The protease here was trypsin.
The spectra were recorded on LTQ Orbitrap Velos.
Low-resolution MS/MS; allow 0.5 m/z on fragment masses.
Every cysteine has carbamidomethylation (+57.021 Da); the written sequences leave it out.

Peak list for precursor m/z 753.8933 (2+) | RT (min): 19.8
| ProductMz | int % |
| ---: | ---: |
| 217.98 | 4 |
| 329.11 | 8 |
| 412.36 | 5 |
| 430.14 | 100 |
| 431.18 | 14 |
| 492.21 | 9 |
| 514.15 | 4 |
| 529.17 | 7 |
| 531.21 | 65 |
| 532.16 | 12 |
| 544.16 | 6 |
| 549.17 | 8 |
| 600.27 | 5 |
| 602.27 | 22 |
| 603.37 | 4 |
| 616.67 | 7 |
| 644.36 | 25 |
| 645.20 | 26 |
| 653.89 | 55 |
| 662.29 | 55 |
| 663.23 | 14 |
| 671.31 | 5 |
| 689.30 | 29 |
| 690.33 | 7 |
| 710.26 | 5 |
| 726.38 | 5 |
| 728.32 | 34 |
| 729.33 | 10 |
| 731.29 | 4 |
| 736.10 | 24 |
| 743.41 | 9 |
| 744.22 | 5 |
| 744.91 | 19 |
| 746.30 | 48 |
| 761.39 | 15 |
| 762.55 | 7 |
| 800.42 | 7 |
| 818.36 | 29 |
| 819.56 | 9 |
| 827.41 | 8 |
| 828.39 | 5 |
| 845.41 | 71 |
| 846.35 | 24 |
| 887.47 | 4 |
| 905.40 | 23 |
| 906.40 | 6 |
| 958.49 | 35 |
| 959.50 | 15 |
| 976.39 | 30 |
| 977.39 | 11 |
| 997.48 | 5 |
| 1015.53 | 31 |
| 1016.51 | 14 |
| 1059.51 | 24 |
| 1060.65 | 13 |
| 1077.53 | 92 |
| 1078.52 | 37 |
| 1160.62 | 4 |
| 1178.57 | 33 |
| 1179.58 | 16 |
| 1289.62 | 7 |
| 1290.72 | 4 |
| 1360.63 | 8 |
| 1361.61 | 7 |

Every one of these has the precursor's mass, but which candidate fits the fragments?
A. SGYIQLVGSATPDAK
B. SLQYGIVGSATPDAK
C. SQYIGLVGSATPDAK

Option B, SLQYGIVGSATPDAK.

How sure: high
Ion assignments: 217.98 -> y2 +AK | 430.14 -> y4 +PD | 531.21 -> y5 +T | 602.27 -> y6 +A | 689.30 -> y7 +S | 746.30 -> y8 +G | 845.41 -> y9 +V | 958.49 -> y10 +I | 1015.53 -> y11 +G | 1178.57 -> y12 +Y | 653.89 -> y13++ +Q | 710.26 -> y14++ +L | 329.11 -> b3 +SLQ | 492.21 -> b4 +Y | 549.17 -> b5 +G | 662.29 -> b6 +I | 761.39 -> b7 +V | 818.36 -> b8 +G | 905.40 -> b9 +S | 976.39 -> b10 +A | 1077.53 -> b11 +T | 1360.63 -> b14 +PDA | 514.15 -> y5-NH3 | 671.31 -> y7-H2O | 827.41 -> y9-H2O | 997.48 -> y11-H2O | 1160.62 -> y12-H2O | 644.36 -> b6-H2O | 645.20 -> b6-NH3 | 743.41 -> b7-H2O | 800.42 -> b8-H2O | 887.47 -> b9-H2O | 1059.51 -> b11-H2O | 744.91 -> precursor-H2O++ | 431.18 -> y4 iso1 | 603.37 -> y6 iso1 | 663.23 -> b6 iso1 | 690.33 -> y7 iso1 | 744.22 -> b7-H2O iso1 | 762.55 -> b7 iso1 | 819.56 -> b8 iso1 | 846.35 -> y9 iso1 | 906.40 -> b9 iso1 | 959.50 -> y10 iso1 | 977.39 -> b10 iso1 | 1016.51 -> y11 iso1 | 1060.65 -> b11-H2O iso1 | 1078.52 -> b11 iso1 | 1179.58 -> y12 iso1 | 1361.61 -> b14 iso1